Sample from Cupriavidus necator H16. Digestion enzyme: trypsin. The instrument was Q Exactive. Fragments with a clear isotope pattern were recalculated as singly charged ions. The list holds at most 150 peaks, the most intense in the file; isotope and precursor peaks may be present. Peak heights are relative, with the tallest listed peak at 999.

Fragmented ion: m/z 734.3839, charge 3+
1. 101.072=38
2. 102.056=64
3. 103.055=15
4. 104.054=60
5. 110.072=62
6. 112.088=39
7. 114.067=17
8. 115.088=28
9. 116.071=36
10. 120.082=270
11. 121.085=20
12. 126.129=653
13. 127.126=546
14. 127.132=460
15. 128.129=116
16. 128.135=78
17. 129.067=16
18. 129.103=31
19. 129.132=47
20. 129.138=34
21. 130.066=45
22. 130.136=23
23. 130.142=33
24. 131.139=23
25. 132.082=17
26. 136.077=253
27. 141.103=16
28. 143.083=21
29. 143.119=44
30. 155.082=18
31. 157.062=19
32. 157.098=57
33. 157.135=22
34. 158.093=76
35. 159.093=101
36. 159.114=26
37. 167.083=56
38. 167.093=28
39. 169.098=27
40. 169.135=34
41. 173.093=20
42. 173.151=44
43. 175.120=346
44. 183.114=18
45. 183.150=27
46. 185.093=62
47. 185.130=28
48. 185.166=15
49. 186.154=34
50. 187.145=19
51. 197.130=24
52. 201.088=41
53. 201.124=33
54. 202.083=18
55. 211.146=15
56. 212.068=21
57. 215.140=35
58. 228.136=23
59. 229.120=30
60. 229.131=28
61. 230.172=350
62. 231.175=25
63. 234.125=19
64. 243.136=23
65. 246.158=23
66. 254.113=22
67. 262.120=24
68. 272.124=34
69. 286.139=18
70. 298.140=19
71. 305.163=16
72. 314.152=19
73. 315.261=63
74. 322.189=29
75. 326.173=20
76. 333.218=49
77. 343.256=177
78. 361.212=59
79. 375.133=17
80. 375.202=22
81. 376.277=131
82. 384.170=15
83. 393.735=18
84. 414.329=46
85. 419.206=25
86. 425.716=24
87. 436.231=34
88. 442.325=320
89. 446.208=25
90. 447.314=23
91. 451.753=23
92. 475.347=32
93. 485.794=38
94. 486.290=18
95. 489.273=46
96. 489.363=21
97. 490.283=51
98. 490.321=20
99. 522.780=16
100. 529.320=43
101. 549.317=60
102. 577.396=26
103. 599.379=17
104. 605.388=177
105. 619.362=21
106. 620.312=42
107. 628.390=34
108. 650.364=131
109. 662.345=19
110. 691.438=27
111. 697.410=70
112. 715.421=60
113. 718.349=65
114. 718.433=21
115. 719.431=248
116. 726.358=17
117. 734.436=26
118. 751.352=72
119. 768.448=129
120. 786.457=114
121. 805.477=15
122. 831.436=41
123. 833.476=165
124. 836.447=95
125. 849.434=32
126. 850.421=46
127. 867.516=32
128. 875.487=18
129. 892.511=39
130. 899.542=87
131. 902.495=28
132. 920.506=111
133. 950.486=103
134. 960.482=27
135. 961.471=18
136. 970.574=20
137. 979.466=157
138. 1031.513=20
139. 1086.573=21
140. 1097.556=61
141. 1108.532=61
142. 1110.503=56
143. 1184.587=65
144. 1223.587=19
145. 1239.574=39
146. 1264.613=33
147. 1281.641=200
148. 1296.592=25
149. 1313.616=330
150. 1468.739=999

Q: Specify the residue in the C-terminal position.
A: That is arginine (R).

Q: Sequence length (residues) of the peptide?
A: The peptide is 16 residues long.

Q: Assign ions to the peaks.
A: {"112.09": "Imm-R-NH3", "120.08": "Imm-F", "121.09": "Imm-F isotope", "126.13": "tag reporter", "127.13": "tag reporter", "127.13": "tag reporter", "128.13": "tag reporter", "128.14": "tag reporter", "129.13": "tag reporter", "129.14": "tag reporter", "130.14": "tag reporter", "130.14": "tag reporter", "131.14": "tag reporter", "136.08": "Imm-Y", "157.10": "int SP-CO", "158.09": "y1-NH3", "159.09": "Imm-W", "167.08": "int SP-H2O", "175.12": "y1", "185.09": "int SP", "187.15": "int TL-CO", "197.13": "int TL-H2O", "202.08": "int NS", "215.14": "int TL", "228.14": "int LN", "230.17": "whole tag", "231.18": "whole tag isotope", "234.13": "int FN-CO", "254.11": "int SPS-H2O", "262.12": "int FN", "272.12": "int SPS", "305.16": "y2-NH3", "315.26": "a1", "322.19": "y2", "343.26": "b1", "375.20": "int LNF", "414.33": "a2", "419.21": "y3-NH3", "436.23": "y3", "442.33": "b2", "446.21": "int PSFN", "549.32": "y4", "577.40": "a3", "605.39": "b3", "650.36": "y5", "691.44": "a4", "719.43": "b4", "805.48": "a5", "833.48": "b5", "836.45": "y6", "892.51": "a6", "902.50": "b6-H2O", "920.51": "b6", "950.49": "y7", "1086.57": "b8-H2O", "1097.56": "y8", "1184.59": "y9", "1264.61": "y10-NH3", "1281.64": "y10"}

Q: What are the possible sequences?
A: [TMT6plex]-LVYNNSPSFNWTLNFR (prob. 0.99)

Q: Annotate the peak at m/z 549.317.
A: m/z 549.317 is identified as y4, representing the last 4 residues (LNFR), charge 1+.